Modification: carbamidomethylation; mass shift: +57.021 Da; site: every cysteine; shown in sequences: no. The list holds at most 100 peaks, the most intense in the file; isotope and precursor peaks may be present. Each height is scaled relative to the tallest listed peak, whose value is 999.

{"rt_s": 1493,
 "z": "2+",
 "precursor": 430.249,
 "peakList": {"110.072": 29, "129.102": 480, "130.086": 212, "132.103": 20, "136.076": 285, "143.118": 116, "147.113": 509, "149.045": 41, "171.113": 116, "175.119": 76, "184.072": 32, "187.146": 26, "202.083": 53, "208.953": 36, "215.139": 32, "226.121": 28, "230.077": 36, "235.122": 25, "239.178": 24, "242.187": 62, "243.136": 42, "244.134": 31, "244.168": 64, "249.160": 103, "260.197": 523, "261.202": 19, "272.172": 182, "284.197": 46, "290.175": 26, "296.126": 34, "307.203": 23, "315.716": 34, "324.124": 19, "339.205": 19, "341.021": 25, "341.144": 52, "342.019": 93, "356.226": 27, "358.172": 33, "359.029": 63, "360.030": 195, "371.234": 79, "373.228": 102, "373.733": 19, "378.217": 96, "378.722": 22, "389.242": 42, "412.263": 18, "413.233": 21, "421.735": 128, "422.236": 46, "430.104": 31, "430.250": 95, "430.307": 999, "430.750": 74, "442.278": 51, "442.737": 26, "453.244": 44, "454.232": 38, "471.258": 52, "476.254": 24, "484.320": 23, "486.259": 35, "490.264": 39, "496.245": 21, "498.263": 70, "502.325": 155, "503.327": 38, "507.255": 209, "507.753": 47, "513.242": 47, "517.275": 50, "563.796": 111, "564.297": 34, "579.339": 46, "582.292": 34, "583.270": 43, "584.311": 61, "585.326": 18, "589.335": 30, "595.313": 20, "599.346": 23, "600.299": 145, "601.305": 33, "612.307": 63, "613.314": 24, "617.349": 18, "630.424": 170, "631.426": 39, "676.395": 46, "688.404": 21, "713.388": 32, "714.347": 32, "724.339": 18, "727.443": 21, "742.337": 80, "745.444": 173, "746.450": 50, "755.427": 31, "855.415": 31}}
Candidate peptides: {"NDKLEIK": 0.85}
Modified residues: none
Elemental formula: C37H66N10O13
Theoretical neutral mass: 858.4811 Da
Cleavages seen: 6 of 6
Neutral mass: 858.483 Da
Assignments: [(260.20, "y2"), (147.11, "y1"), (129.10, "y1-H2O"), (130.09, "y1-NH3"), (745.44, "y6"), (630.42, "y5"), (502.33, "y4"), (600.30, "b5"), (421.74, "prec-NH3++"), (373.23, "y6++"), (430.25, "prec++"), (371.23, "y3-H2O"), (430.75, "prec++ iso1"), (242.19, "y2-H2O"), (202.08, "a2"), (341.14, "b3-NH3"), (471.26, "b4"), (746.45, "y6 iso1"), (422.24, "prec-NH3++ iso1"), (453.24, "b4-H2O"), (583.27, "b5-NH3"), (243.14, "internal LE"), (389.24, "y3"), (631.43, "y5 iso1"), (503.33, "y4 iso1"), (454.23, "b4-NH3"), (230.08, "b2"), (486.26, "internal DKLE"), (315.72, "y5++"), (582.29, "b5-H2O"), (358.17, "b3"), (601.31, "b5 iso1"), (713.39, "b6"), (215.14, "internal LE-CO"), (484.32, "y4-H2O"), (307.20, "y5-NH3++"), (727.44, "y6-H2O"), (373.73, "y6++ iso1"), (261.20, "y2 iso1")]

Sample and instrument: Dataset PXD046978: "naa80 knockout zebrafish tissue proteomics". Material from Danio rerio was analysed. Cleavage enzyme: trypsin. The instrument in this experiment was Orbitrap Exploris 480; ions were fragmented by HCD.